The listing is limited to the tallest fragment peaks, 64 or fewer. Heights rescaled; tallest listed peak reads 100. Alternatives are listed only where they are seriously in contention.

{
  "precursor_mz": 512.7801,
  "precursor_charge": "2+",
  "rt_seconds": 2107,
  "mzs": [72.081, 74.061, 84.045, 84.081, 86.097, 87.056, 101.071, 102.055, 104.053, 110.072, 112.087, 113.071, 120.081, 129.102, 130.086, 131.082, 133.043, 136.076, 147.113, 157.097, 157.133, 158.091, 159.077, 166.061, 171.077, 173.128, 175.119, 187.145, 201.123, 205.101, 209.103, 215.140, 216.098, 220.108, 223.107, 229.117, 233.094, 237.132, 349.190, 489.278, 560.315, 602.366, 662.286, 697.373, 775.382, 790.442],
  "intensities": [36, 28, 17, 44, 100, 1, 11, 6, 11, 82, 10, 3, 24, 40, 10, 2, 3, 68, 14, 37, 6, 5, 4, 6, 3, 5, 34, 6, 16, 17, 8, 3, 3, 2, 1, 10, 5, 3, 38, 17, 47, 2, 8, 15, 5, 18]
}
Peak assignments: 72.08 = imm V; 86.10 = imm L/I; 87.06 = imm N; 110.07 = imm H; 112.09 = imm R-17; 158.09 = y(1)-17; 175.12 = y(1); 201.12 = a(2); 209.10 = internal-HA; 229.12 = b(2); 237.13 = internal-VH; 349.19 = y(6)(2+); 489.28 = y(4); 560.32 = y(5); 697.37 = y(6)
Candidates:
* LDVHALNSR: 99%
Modified residues: none
Formula: C43H73N15O14
Calculated monoisotopic mass: 1023.5461 Da
Precursor error: -0.5 ppm
Share of listed intensity explained: 51%
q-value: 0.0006
Measured neutral mass: 1023.546 Da
Residues the ladder does not order: L1-D2, L6-S8

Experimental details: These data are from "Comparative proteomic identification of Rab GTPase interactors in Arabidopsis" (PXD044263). Sample source (organism): Arabidopsis thaliana. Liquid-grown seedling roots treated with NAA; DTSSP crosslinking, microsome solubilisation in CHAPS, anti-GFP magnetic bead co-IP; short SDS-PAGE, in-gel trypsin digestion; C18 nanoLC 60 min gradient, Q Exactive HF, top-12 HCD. The sample: strain: Col-0; material: roots; treatment: naphthyl acetic acid; dose: 5 µM; time: 3 days after treatment (17 days growth); medium: 0.3x Murashige and Skoog, 1% sucrose, liquid; extract: anti-GFP co-immunoprecipitation of crosslinked microsomes. Enzyme used for proteolysis: trypsin.